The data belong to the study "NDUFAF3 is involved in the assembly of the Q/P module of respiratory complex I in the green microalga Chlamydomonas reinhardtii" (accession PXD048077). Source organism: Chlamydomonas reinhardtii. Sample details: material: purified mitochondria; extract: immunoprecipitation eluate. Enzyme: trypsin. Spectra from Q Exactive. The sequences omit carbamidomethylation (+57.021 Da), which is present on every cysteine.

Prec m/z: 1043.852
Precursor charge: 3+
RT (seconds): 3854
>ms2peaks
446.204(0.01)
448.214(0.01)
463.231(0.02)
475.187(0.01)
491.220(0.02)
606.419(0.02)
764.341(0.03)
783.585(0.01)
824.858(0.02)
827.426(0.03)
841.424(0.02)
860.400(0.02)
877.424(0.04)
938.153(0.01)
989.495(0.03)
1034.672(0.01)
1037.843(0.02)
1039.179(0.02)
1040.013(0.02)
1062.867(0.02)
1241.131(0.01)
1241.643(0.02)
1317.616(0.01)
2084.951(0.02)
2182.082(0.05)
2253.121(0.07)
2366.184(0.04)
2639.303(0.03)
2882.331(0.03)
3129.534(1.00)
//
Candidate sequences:
#1 YGGNVCLLATTADAADDLPEKLPAAAGGGAGGR (confidence 60%)
Matched peaks: 3129.534 -> parent, 2253.121 -> y25, 2182.082 -> y24, 2366.184 -> y26, 877.424 -> b8, 2639.303 -> y28, 764.341 -> b7, 989.495 -> y32^3, 841.424 -> y11, 463.231 -> a5, 860.400 -> b8-17, 491.220 -> b5, 1037.843 -> parent-18^3